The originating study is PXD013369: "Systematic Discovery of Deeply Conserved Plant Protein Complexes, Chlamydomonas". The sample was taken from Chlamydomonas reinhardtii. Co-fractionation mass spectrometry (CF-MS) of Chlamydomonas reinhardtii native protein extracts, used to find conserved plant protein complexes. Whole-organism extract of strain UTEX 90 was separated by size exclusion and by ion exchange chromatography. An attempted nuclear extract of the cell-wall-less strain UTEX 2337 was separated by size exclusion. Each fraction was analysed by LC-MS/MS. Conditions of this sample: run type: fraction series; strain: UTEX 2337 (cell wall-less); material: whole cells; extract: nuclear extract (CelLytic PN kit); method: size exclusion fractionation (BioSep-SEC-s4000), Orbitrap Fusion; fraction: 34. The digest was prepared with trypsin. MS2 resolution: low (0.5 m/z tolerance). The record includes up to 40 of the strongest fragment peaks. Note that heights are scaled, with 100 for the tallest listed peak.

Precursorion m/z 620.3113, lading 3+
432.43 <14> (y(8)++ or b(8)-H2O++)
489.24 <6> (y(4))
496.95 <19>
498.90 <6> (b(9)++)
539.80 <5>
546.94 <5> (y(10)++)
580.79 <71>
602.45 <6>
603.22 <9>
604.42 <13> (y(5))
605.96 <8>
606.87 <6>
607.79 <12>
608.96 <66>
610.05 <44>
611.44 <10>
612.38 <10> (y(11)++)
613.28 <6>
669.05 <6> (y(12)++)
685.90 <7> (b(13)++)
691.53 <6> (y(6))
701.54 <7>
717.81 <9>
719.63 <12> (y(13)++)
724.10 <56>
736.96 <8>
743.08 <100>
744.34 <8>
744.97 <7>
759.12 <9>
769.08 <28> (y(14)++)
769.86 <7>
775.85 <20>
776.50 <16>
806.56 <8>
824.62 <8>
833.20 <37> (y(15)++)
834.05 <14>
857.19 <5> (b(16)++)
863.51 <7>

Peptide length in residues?
17 residues in total.

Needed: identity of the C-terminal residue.
Lysine (K)

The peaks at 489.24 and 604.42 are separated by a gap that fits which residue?
Here the gap is 115.18, a match for aspartate (D) with its residue mass of 115.03.

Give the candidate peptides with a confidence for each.
1. GHKVTIMNDGDSDKLTK (prob. 99%)